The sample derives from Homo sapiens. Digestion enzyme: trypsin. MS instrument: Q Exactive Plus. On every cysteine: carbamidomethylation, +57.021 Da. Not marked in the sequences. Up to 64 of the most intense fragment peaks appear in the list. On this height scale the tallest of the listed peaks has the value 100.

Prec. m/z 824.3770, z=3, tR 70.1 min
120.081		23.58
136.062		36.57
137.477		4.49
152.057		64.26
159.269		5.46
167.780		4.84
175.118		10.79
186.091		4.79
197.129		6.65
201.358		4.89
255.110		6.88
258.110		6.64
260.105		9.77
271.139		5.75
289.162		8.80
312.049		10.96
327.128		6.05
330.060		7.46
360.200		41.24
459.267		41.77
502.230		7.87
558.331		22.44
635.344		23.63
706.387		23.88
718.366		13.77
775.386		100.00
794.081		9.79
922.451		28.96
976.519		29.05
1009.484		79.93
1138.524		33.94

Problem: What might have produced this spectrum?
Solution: GALGS(+79.97)PVAAAGAAMQESFGCVVANR 99%

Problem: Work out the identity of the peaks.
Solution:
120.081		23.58 immonium F
136.062		36.57 ?
137.477		4.49 ?
152.057		64.26 ?
159.269		5.46 ?
167.780		4.84 ?
175.118		10.79 y1
186.091		4.79 ?
197.129		6.65 int(PV)
201.358		4.89 ?
255.110		6.88 ?
258.110		6.64 int(QE)
260.105		9.77 int(MQ)
271.139		5.75 int(AAAG)
289.162		8.80 y2
312.049		10.96 ?
327.128		6.05 ?
330.060		7.46 ?
360.200		41.24 y3
459.267		41.77 y4
502.230		7.87 ?
558.331		22.44 y5
635.344		23.63 b8-H3PO4
706.387		23.88 b9-H3PO4
718.366		13.77 y6
775.386		100.00 y7
794.081		9.79 ?
922.451		28.96 y8
976.519		29.05 b13-H3PO4
1009.484		79.93 y9
1138.524		33.94 y10

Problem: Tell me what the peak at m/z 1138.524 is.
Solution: The peak at m/z 1138.524 belongs to y10, i.e. the last 10 residues (ESFGCVVANR), charge 1+.

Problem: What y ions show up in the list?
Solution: y1, y2, y3, y4, y5, y6, y7, y8, y9 and y10.

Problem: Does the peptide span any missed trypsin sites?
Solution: Count: 0.

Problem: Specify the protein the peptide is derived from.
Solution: Intracellular hyaluronan-binding protein 4 (HABP4, Q5JVS0), residues 3 to 27.